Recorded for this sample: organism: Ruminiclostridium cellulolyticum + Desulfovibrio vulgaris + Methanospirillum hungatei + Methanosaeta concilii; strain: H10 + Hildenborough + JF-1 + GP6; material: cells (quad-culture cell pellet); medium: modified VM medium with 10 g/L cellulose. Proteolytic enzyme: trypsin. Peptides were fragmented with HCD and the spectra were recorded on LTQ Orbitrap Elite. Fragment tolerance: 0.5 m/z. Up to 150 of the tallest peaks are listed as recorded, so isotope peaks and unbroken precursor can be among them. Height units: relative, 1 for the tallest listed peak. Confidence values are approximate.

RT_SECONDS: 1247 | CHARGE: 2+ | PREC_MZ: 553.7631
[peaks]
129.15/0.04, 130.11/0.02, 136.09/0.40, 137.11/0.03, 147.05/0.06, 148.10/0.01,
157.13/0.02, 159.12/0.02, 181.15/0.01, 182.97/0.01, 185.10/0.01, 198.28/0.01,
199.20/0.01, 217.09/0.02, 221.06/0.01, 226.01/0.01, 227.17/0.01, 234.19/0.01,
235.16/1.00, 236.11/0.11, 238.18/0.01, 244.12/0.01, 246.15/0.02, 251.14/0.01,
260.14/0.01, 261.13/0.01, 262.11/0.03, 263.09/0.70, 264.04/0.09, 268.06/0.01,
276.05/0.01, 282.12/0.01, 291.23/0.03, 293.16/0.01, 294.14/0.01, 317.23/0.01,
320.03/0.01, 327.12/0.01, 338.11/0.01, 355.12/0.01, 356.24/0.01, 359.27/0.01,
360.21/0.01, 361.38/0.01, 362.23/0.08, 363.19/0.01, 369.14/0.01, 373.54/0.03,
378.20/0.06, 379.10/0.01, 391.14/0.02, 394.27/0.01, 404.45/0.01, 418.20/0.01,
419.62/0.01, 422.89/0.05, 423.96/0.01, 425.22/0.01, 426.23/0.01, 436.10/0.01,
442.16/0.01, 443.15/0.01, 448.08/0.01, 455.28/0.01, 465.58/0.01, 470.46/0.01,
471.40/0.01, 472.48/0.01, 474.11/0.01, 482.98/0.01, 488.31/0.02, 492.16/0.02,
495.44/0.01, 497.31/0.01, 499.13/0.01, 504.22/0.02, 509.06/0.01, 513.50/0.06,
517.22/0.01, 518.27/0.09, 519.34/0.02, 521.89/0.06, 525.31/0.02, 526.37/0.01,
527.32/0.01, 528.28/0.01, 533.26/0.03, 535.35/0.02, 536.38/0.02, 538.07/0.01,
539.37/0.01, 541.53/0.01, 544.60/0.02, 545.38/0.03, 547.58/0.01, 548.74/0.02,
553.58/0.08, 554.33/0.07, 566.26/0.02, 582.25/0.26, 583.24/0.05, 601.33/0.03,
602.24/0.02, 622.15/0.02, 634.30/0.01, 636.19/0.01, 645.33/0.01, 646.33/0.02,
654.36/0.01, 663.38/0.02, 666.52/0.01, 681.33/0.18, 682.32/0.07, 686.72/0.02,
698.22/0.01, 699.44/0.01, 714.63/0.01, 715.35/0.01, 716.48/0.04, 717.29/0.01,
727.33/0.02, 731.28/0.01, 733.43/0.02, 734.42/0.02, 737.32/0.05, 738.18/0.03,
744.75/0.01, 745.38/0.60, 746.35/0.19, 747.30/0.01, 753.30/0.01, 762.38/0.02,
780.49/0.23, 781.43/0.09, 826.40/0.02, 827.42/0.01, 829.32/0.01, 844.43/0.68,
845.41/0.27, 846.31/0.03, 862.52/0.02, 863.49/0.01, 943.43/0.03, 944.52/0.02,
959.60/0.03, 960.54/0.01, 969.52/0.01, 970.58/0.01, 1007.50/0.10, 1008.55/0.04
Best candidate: VYVYGM(ox)SGSK
Conf.: confident, 99%
Alternative assignments: none close
PTMs: oxidation on M6; Chemical formula: C49H75N11O16S; Explained intensity: 62%; Cleavages seen: 6 of 9; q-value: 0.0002; Taxon: Ruminiclostridium cellulolyticum; Stretches of unproven order: Y4-M6, G8-S9
Identified fragments: 147.05 [y1 +K], 291.23 [y3 +GS], 378.20 [y4 +S], 745.38 [y7 +YGM(ox)], 844.43 [y8 +V], 422.89 [y8^2], 1007.50 [y9 +Y], 504.22 [y9^2], 263.09 [b2 +VY], 362.23 [b3 +V], 129.15 [y1-18], 217.09 [y2-17], 727.33 [y7-18], 826.40 [y8-18], 235.16 [a2], 582.25 [y6 or b5], 136.09 [imm. Y], 363.19 [b3 iso1], 379.10 [y4 iso1], 746.35 [y7 iso1], 827.42 [y8-18 iso1], 845.41 [y8 iso1], 1008.55 [y9 iso1]